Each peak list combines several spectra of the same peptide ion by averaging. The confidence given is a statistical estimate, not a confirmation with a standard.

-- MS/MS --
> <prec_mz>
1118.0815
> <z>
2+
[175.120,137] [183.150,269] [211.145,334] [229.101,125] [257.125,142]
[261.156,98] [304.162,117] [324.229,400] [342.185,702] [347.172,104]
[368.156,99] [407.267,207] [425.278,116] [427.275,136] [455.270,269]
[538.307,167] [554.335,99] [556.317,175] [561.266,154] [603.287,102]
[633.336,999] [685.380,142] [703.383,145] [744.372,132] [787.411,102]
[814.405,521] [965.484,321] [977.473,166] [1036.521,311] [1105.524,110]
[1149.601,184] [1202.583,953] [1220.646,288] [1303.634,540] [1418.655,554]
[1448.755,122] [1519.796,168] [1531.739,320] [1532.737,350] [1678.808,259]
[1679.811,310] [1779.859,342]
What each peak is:
261.156,y2+
347.172,b3+
603.287,b5+
633.336,y5+
744.372,y6-NH3+
787.411,b7+
965.484,y8+
1036.521,y9+
1149.601,y10+
1220.646,y11+
1448.755,y13+
1519.796,y14+
First choice: AFQQQLAEVAIAGFQPQFNK (99%)
Modified residues: none | Calculated monoisotopic mass: 2234.1484 Da | Matched intensity: 26% | Source protein: Probable L,D-transpeptidase YcbB (ycbB, P22525) | Residues the ladder does not order: A1-Q3, E8-V9, G13-Q15, P16-F18, N19-K20

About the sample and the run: The sample was taken from Escherichia coli. Ion dissociation was performed by HCD.